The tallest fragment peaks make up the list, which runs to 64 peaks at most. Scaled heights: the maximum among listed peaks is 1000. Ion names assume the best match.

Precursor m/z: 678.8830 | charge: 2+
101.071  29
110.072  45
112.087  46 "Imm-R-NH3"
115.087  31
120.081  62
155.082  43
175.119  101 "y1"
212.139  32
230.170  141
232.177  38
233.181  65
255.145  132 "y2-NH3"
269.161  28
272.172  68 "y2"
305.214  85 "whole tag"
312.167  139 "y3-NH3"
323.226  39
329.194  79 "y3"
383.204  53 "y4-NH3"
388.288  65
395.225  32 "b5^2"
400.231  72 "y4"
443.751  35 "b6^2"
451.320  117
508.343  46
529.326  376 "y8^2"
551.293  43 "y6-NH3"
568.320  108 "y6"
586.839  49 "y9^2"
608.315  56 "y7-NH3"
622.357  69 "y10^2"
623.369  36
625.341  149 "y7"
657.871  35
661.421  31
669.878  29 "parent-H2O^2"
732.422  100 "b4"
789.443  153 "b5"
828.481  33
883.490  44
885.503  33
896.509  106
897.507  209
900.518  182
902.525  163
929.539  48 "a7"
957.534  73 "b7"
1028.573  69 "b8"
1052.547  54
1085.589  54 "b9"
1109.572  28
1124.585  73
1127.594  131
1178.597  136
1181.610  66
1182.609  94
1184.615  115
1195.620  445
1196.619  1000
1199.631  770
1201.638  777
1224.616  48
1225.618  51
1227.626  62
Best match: (+42.01)-AADK(+304.21)GPAAGPR, near certain
Calculated mass: 1355.7482 Da
Matched intensity: 29%
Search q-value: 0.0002
Taxon: Homo sapiens
Order not shown by the fragments: none

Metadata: The sample: organism: Homo sapiens; influenza A virus; strain: A549; material: cells; fraction: F14. Protease for the digest: trypsin. Fragmentation by HCD.